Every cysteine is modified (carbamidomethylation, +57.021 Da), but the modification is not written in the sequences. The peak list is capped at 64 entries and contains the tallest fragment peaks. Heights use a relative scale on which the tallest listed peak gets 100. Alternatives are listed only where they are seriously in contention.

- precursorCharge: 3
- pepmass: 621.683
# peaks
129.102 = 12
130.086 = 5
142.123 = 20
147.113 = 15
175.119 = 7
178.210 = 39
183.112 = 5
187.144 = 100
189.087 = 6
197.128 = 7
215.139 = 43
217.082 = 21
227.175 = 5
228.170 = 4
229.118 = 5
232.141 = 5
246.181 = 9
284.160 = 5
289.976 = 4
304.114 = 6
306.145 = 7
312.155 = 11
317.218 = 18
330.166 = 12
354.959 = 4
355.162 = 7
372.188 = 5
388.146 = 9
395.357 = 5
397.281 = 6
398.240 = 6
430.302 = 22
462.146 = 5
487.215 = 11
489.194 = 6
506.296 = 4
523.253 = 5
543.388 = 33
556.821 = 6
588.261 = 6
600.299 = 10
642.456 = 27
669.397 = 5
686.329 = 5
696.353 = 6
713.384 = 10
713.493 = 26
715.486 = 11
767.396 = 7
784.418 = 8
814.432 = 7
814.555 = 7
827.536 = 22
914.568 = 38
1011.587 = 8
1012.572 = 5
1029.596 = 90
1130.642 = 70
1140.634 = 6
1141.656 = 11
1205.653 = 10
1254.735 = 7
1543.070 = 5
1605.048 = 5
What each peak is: nothing assigned
Putative peptide: no peptide assigned

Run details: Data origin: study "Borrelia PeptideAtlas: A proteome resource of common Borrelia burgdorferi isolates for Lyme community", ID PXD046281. The analysed material came from Borreliella burgdorferi. Sample details: run type: fraction series; strain: B31-5A4; extract: total proteome, high pH reversed-phase fractionation; fraction: fraction 4.